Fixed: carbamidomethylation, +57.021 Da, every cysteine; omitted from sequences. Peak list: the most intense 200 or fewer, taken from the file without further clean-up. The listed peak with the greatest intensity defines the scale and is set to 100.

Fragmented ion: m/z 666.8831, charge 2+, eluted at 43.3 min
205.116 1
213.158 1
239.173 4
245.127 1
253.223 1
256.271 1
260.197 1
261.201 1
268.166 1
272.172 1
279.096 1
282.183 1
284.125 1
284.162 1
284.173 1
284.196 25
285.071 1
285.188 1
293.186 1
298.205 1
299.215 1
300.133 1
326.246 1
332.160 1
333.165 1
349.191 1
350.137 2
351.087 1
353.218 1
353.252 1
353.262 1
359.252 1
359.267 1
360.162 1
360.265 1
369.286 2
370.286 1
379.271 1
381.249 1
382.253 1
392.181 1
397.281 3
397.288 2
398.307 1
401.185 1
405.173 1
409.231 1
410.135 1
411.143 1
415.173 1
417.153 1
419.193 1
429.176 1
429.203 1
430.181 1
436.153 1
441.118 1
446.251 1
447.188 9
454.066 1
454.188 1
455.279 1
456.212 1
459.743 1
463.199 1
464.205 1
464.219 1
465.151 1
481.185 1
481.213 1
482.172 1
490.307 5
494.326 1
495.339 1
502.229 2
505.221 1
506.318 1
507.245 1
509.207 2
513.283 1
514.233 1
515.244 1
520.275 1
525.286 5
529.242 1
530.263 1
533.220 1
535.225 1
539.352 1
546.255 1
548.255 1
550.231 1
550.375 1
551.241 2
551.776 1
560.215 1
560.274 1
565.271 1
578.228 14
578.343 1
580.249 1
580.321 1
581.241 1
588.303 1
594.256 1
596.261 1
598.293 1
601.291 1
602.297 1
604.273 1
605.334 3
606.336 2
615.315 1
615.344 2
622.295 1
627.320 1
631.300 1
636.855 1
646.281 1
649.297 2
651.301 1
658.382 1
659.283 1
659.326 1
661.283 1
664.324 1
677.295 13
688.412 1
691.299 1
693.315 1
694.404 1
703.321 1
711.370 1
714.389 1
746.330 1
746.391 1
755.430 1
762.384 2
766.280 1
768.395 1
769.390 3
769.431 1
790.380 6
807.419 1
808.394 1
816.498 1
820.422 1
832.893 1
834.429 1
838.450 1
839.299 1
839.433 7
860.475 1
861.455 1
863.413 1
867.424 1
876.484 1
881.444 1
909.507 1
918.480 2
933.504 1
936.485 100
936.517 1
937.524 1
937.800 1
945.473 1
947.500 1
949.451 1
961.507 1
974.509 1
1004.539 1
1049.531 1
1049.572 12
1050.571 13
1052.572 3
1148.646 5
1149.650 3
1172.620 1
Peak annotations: 260.197 (y2) | 359.267 (y3) | 490.307 (y4) | 605.334 (y5) | 768.395 (y6) | 839.433 (y7) | 936.485 (y8) | 1049.572 (y9) | 525.286 (y9^2) | 1148.646 (y10) | 284.196 (b3) | 397.281 (b4) | 974.509 (b9) | 588.303 (y5-NH3) | 918.480 (y8-H2O) | 459.743 (y8-H2O^2) | 379.271 (b4-H2O) | 369.286 (a4) | 213.158 (int LV) | 279.096 (int YD) | 282.183 (int LPA) | 326.246 (int LVL) | 332.160 (int PAY) | 350.137 (int AYD) | 381.249 (int VLPA) | 410.135 (int YDM) | 447.188 (int PAYD) | 509.207 (int YDMV) | 578.228 (int PAYDM) | 677.295 (int PAYDMV) | 370.286 (a4 13C) | 382.253 (int VLPA 13C) | 606.336 (y5 13C) | 1050.571 (y9 13C) | 1149.650 (y10 13C)
Potential peptides:
#1 ALVLPAYDMVLK - firm
Intensity explained: 71%
Bonds covered: 9 of 11
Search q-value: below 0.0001
Species: Caulobacter vibrioides

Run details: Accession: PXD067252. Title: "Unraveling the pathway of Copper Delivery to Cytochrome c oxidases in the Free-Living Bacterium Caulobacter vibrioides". The sample was taken from Caulobacter vibrioides NA1000. Washed cell pellets lysed by pressure disruption with 0.01% SDS; FASP with DTT/iodoacetamide and overnight trypsin digestion; nanoElute C18 25 cm nano-LC coupled to timsTOF Pro, DDA-PASEF, Mascot search. Recorded for this sample: strain: NA1000; material: whole cells. Proteins were digested with trypsin. The spectra were recorded on timsTOF Pro.